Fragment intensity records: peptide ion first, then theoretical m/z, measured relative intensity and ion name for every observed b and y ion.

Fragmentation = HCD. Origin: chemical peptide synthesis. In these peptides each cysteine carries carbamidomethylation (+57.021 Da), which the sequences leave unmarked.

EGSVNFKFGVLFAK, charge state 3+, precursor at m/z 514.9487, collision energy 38
147.113 77 y1
187.071 9 b2
218.150 58 y2
365.218 62 y3
455.281 13 y8^2+
478.302 49 y4
528.816 13 y9^2+
585.837 16 y10^2+
634.392 52 y6
707.398 9 y13^2+
781.461 100 y7
909.556 32 y8

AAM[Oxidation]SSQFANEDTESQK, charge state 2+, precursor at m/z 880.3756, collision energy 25
143.081 4 b2
147.113 12 y1
275.171 8 y2
290.117 31 b3
362.203 41 y3
377.149 20 b4
464.181 16 b5
491.246 14 y4
592.240 31 b6
592.294 20 y5
648.789 1 y11^2+
692.305 2 y12^2+
707.321 33 y6
735.821 2 y13^2+
739.308 37 b7
809.339 42 y14^2+
810.345 23 b8
836.363 31 y7
844.857 11 y15^2+
924.388 7 b9
950.406 72 y8
1021.443 100 y9
1053.431 9 b10
1168.512 95 y10
1269.505 3 b12
1296.570 38 y11
1383.602 28 y12
1398.548 6 b13
1470.634 41 y13
1485.580 2 b14
1613.638 3 b15
1617.670 1 y14

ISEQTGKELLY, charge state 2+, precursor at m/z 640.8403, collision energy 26
182.081 100 y1
201.123 23 b2
295.165 57 y2
330.166 6 b3
372.698 1 b7^2+
408.249 2 y3
412.232 1 y7^2+
437.219 21 b8^2+
458.225 14 b4
476.261 4 y8^2+
493.761 32 b9^2+
537.292 1 y4
540.782 5 y9^2+
550.303 14 b10^2+
559.272 10 b5
584.298 2 y10^2+
616.294 3 b6
665.387 3 y5
722.408 18 y6
744.389 4 b7
823.456 20 y7
873.431 29 b8
951.515 10 y8
986.515 72 b9
1080.557 9 y9
1099.599 28 b10
1167.589 15 y10

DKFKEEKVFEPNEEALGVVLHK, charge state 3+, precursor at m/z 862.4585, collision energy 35
147.113 38 y1
244.129 43 b2
284.172 100 y2
391.198 38 b3
397.256 35 y3
453.240 6 b7^2+
496.324 34 y4
502.774 6 b8^2+
519.293 13 b4
640.830 8 b10^2+
648.335 22 b5
652.414 60 y6
765.498 26 y7
777.378 18 b6
836.535 36 y8
905.473 16 b7
965.578 26 y9
995.991 9 b17^2+
1004.541 24 b8
1045.526 9 b18^2+
1094.620 13 y10
1151.602 13 b20^2+
1151.609 13 b9
1208.663 9 y11
1280.652 16 b10
1305.716 20 y12

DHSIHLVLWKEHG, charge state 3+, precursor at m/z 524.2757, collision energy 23
213.098 16 y2
253.093 92 b2
295.638 28 b5^2+
340.125 6 b3
352.180 88 b6^2+
385.203 17 y6^2+
401.714 100 b7^2+
434.737 15 y7^2+
453.209 7 b4
458.256 46 b8^2+
470.236 24 y4
491.279 33 y8^2+
559.809 13 y9^2+
590.268 33 b5
616.351 9 y10^2+
656.315 51 y5
659.867 98 y11^2+
703.352 13 b6
769.399 65 y6
802.421 14 b7
868.468 25 y7

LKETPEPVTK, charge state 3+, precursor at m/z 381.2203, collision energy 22
147.113 2 y1
222.644 52 y4^2+
236.642 2 b4^2+
242.186 4 b2
248.160 18 y2
285.168 11 b5^2+
335.692 35 y6^2+
347.229 7 y3
349.690 30 b6^2+
371.229 1 b3
386.216 1 y7^2+
398.216 2 b7^2+
444.282 100 y4
447.750 1 b8^2+
472.277 14 b4
498.274 1 b9^2+
514.785 6 y9^2+
569.329 5 b5
573.324 3 y5
670.377 3 y6
698.372 7 b6
771.425 1 y7
894.493 1 b8
900.467 1 y8

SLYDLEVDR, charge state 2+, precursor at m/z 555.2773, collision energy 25
175.119 4 y1
201.123 38 b2
290.146 3 y2
316.174 1 y5^2+
364.187 5 b3
389.214 10 y3
455.219 21 y7^2+
479.214 6 b4
511.761 2 y8^2+
518.257 22 y4
592.298 2 b5
631.341 26 y5
721.340 1 b6
746.368 47 y6
820.409 1 b7
909.431 100 y7
1022.515 1 y8

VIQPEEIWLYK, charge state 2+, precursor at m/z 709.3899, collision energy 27
147.113 16 y1
213.160 49 b2
310.176 13 y2
341.218 47 b3
423.260 9 y3
438.271 2 b4
539.284 19 y8^2+
603.314 10 y9^2+
609.340 23 y4
659.856 2 y10^2+
722.424 9 y5
809.440 2 b7
851.466 7 y6
980.509 5 y7
1077.562 100 y8
1205.620 12 y9

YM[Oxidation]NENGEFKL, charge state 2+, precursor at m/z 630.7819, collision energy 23
132.102 18 y1
260.197 23 y2
311.106 37 b2
407.265 18 y3
425.149 9 b3
549.250 11 y9^2+
554.192 9 b4
593.329 12 y5
707.372 16 y6
836.415 8 y7
854.299 13 b7
950.458 100 y8
1001.367 23 b8
1097.493 13 y9

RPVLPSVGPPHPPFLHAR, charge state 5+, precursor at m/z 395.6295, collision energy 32
175.119 7 y1
192.111 3 y3^2+
246.156 5 y2
254.161 16 b2
279.829 3 y7^3+
322.187 2 y5^2+
353.230 100 b3
370.714 17 y6^2+
383.215 9 y3
390.217 4 y10^3+
419.240 36 y7^2+
466.314 39 b4
487.770 4 y8^2+
496.299 9 y4
536.296 4 y9^2+
584.822 9 y10^2+
613.333 18 y11^2+
643.367 7 y5
650.398 3 b6
662.867 5 y12^2+
706.383 9 y13^2+
740.420 27 y6
837.473 73 y7
974.532 8 y8
1071.585 17 y9

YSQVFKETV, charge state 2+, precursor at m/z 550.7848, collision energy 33
118.086 34 y1
219.134 30 y2
251.103 41 b2
348.177 5 y3
379.161 29 b3
425.737 2 y7^2+
469.253 4 y8^2+
476.271 69 y4
478.230 17 b4
623.340 100 y5
625.298 6 b5
722.408 50 y6
850.467 14 y7
882.436 16 b7
937.499 32 y8
983.483 8 b8